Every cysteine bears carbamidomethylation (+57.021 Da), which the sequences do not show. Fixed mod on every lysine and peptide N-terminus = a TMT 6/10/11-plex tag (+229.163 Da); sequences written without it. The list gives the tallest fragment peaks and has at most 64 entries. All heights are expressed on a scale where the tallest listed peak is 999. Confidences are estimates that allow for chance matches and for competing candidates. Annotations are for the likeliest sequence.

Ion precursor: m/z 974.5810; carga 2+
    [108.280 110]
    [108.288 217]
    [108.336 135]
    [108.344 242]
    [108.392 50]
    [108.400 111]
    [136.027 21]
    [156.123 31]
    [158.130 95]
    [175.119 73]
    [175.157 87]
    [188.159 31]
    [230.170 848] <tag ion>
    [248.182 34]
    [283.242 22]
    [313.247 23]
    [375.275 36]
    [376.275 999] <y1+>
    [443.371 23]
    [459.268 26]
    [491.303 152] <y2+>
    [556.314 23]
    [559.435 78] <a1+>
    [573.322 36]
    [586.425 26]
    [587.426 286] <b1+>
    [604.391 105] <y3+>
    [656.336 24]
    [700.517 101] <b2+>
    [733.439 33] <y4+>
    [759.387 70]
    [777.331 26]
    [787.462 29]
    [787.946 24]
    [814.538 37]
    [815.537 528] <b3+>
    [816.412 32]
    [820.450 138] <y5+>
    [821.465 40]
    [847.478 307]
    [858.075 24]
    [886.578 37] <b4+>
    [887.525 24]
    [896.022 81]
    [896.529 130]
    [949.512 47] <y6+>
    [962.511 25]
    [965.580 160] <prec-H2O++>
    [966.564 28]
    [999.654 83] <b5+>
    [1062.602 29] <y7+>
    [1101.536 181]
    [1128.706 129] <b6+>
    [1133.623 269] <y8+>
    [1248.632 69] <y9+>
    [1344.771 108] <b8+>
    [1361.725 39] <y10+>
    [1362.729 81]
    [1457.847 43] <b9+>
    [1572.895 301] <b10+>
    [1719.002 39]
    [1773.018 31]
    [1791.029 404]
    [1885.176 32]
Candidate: KIDALESEIDK (almost certain, 99%)
Modified residues: only the fixed ones
Molecular formula: C78[13C]12H153N16[15N]3O27
Monoisotopic mass: 1947.1497 Da
Matched intensity: 59%
Bonds covered: 10 of 10
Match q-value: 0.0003
Protein match: Phosphate-specific transport system accessory protein PhoU (phoU, A0A222EYP7)
Organism: Qipengyuania flava

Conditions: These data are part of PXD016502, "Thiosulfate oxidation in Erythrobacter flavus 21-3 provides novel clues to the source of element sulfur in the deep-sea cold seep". This one is from Qipengyuania flava. Sample conditions: strain: 21-3; genome: CP032228; material: cells; genotype: wild type; medium: 2216E marine broth in artificial seawater. Cleavage enzyme: trypsin. Spectra from Q Exactive Plus, fragmentation method HCD.